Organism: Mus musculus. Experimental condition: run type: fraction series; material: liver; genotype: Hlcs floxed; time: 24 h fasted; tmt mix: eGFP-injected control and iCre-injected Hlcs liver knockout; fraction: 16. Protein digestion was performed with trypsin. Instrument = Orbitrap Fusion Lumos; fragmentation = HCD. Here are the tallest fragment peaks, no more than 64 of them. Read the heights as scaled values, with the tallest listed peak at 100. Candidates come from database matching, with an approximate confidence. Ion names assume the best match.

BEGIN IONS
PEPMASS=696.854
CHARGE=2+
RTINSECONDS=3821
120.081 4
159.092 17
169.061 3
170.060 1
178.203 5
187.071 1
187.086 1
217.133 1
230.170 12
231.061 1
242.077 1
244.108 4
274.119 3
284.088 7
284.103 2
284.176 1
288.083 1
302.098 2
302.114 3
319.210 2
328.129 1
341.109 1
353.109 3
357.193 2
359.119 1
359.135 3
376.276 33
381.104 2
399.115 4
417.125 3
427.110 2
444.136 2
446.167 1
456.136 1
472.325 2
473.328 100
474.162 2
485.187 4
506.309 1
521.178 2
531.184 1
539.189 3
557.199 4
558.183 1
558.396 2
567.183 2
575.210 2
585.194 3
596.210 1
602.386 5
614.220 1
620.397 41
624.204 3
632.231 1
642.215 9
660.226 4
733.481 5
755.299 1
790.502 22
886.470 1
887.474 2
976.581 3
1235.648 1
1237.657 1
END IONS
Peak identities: 120.081 imm F, 159.092 imm W, 169.061 b(2)-H2O, 187.071 b(2), 230.170 whole tag, 231.061 DD internal, 244.108 WG internal, 274.119 DW-CO internal, 284.088 b(3)-H2O, 288.083 GDD internal, 302.098 b(3), 302.114 DW internal, 357.193 WGI internal, 359.135 DWG internal, 376.276 y(1), 399.115 b(4)-H2O, 417.125 b(4), 473.328 y(2), 474.162 GDDW internal, 585.194 b(5)-H2O, 602.386 y(3)-H2O, 620.397 y(3), 632.231 a(6), 642.215 b(6)-H2O, 660.226 b(6), 733.481 y(4), 755.299 b(7)-H2O, 790.502 y(5), 976.581 y(6)
Match: EGDDWGIFPK[TMT6plex]
Probability correct: 99%
Other contenders: none
Modifications: a TMT 6/10/11-plex tag on K10
Theoretical neutral mass: 1391.6924 Da
Cleavages seen: 8 of 9
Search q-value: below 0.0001
Protein match: Peptidyl-prolyl cis-trans isomerase D (Ppid, Q9CR16)
Position in protein: 186-195
Protein's organism: Mus musculus
Precursor neutral mass: 1391.693 Da
Stretches of unproven order: E1-G2